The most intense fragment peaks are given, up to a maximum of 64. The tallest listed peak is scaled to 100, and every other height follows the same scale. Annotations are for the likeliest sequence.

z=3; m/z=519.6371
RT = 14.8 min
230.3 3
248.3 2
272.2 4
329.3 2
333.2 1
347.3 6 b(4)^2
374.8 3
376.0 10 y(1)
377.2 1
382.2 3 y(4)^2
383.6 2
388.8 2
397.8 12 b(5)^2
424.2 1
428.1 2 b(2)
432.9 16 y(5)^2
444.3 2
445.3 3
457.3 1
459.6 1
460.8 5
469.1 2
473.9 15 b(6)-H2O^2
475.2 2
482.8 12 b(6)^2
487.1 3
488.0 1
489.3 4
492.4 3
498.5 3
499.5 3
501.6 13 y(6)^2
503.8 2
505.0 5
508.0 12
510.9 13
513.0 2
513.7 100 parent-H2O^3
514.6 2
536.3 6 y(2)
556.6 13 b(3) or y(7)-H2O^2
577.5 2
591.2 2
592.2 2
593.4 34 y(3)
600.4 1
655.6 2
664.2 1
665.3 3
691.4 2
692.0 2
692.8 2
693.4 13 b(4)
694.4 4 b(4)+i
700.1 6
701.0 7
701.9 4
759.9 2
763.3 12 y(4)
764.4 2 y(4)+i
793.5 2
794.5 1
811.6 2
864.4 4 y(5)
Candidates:
- (+229.16)-VVQHTK(+42.01)GC(+57.02)K(+229.16)	99%
Mods: a TMT 6/10/11-plex tag on the N-terminus, acetylation on K6, carbamidomethylation on C8 and a TMT 6/10/11-plex tag on K9
Chemical formula: C62[13C]8H119N17[15N]2O18S
Precursor error: -1.0 ppm
Matched intensity: 67%
Cleavages seen: 7 of 8
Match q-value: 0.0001
Observed mass: 1555.889 Da
Order taken from the database: V1-V2

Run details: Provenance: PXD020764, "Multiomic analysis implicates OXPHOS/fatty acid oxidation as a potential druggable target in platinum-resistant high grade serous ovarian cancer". The material is from Homo sapiens. Sample details: material: cells; health: high grade serous ovarian cancer; extract: acetyl-lysine peptide enrichment (acetylome); multiplexed conditions: cell line pairs (platinum-sensitive and resistant), carboplatin 8 h, 24 h or vehicle, plus bridge channel. Digestion enzyme: trypsin. Instrument and fragmentation method: Orbitrap Fusion, CID. Expect fragment mass errors of up to 0.5 m/z.